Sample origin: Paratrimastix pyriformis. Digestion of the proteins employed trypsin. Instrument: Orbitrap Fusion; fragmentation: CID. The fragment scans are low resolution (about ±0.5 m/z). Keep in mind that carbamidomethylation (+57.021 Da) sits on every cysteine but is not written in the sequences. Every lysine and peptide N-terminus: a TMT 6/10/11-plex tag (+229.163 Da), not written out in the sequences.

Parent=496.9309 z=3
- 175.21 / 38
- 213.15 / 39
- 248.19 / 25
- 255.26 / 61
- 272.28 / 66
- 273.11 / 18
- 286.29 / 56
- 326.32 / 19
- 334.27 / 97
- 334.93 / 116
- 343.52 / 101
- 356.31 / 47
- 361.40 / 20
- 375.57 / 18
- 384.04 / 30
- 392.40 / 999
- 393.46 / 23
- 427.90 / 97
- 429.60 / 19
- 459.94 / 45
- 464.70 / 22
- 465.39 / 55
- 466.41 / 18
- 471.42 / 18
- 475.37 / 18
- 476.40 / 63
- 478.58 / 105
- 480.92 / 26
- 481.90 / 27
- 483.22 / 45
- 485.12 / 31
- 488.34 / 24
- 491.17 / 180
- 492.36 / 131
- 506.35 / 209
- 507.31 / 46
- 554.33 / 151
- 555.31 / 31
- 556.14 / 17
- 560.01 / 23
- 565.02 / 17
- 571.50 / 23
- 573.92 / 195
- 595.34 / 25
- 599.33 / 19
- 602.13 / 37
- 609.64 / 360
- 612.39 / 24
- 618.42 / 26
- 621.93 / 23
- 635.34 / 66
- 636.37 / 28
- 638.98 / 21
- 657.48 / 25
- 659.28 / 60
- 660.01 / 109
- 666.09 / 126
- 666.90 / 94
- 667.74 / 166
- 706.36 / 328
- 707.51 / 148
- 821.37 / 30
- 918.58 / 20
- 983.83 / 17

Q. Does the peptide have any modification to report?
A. No, none to report.

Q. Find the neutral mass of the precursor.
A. Neutral mass = 3 × (m/z − 1.00728) = 1487.771 Da.

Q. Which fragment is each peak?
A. 392.40 is b5^2, 609.64 is b9^2, 706.36 is y6, 506.35 is y4, 573.92 is b8^2, 491.17 is precursor-18^3, 554.33 is b3-17, 707.51 is y6+i, 334.93 is b4^2, 427.90 is b6^2, 635.34 is y5, 272.28 is y2, 255.26 is y2-17, 286.29 is b3^2, 507.31 is y4+i, 459.94 is y8^2, 175.21 is y1, 555.31 is b3-17+i, 821.37 is y7, 636.37 is y5+i, 488.34 is y4-18, 571.50 is b3, 918.58 is y8

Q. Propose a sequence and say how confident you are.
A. RANPDAEYAPR
Reliability: 99%